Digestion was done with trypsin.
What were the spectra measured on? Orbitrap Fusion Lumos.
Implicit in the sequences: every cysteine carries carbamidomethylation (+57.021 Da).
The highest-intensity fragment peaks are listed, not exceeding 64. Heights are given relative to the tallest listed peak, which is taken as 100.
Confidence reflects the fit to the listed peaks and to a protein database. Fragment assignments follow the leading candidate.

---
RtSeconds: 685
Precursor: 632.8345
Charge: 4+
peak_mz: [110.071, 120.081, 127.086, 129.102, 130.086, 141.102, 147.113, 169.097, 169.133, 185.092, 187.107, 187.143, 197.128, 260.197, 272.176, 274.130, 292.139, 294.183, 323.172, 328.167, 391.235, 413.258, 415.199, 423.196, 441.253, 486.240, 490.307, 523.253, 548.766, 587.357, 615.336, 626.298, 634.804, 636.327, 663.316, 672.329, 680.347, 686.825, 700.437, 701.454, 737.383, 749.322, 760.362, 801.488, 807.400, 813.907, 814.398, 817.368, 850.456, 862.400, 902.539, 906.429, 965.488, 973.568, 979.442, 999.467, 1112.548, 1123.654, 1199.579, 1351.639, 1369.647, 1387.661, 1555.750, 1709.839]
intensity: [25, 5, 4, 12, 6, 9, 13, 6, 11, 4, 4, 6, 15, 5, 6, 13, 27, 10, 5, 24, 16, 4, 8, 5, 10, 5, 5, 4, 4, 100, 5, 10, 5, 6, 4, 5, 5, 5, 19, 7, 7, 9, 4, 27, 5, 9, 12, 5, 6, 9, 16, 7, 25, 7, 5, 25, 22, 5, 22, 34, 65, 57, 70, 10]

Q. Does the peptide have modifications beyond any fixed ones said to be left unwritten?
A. No, there is none to report.

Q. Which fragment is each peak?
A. 147.113 = y1 +K, 260.197 = y2 +I, 391.235 = y3 +M, 490.307 = y4 +V, 587.357 = y5 +P, 294.183 = y5^2+, 700.437 = y6 +L, 801.488 = y7 +T, 902.539 = y8 +T, 973.568 = y9 +A, 292.139 = b3 +GPH, 274.130 = b6^2+ +PGT, 749.322 = b8 +SD, 862.400 = b9 +L, 999.467 = b10 +H, 1112.548 = b11 +I, 1199.579 = b12 +S, 1387.661 = b14 +ST, 1555.750 = b16 +PA, 813.907 = b17^2+ +A, 680.347 = b21^3+, 129.102 = y1-H2O, 130.086 = y1-NH3, 1123.654 = y11-H2O, 634.804 = b13-H2O^2+, 1369.647 = b14-H2O, 1709.839 = b18-H2O, 127.086 = a2, 141.102 = PA-CO internal, 169.097 = PA internal, 169.133 = PV-CO internal, 197.128 = PV internal, 328.167 = PVM internal, 441.253 = LPVM internal, 110.071 = imm(H)

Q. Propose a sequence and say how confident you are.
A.
  GPHPGTSDLHISSTPAATTLPVMIK (99%)